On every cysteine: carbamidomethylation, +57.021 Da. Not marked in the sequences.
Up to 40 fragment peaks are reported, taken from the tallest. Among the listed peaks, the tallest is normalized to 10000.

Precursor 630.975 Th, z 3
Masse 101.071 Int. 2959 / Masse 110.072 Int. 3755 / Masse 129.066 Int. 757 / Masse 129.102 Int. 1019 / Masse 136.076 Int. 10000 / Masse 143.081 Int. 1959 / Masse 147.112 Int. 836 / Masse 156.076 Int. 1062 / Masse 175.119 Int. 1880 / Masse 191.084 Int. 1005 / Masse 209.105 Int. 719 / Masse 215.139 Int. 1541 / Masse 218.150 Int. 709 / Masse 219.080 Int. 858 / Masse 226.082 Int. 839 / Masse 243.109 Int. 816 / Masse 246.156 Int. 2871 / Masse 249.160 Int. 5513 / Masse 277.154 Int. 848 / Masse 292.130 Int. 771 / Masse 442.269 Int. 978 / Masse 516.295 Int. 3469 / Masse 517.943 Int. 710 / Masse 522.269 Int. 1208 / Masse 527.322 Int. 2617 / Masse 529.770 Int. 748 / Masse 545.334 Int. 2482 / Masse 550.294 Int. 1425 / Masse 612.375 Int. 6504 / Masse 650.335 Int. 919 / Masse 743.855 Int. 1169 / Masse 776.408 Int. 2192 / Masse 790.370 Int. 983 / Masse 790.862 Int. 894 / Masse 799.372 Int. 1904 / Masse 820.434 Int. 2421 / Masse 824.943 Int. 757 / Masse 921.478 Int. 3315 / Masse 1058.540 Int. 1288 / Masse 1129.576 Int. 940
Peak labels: y1 +R 175.119, y2 +A 246.156, y4 +FE 522.269, y5 +Q 650.335, y7 +GL 820.434, y8 +T 921.478, y9 +H 1058.540, y9^2 529.770, y10 +A 1129.576, y13^2 +NQD 743.855, b2 +LY 277.154, y14-NH3^2 799.372, a2 249.160, int(AH) 209.105, int(QN) 243.109, int(YQ) 292.130, immonium Q 101.071, immonium H 110.072, immonium Y 136.076
Peptide matches:
1) LYQNQDAHTGLQFEAR: confident, 99%
Modified residues: none
Chemical formula: C82H123N25O27
Monoisotopic mass: 1889.9020 Da
Precursor neutral mass: 1889.903 Da
Residues whose order the peaks leave open: L1-Y2, N4-D6, G10-L11, F13-E14

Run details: Digestion of the proteins employed trypsin. How were the spectra acquired? On Q Exactive HF, using HCD.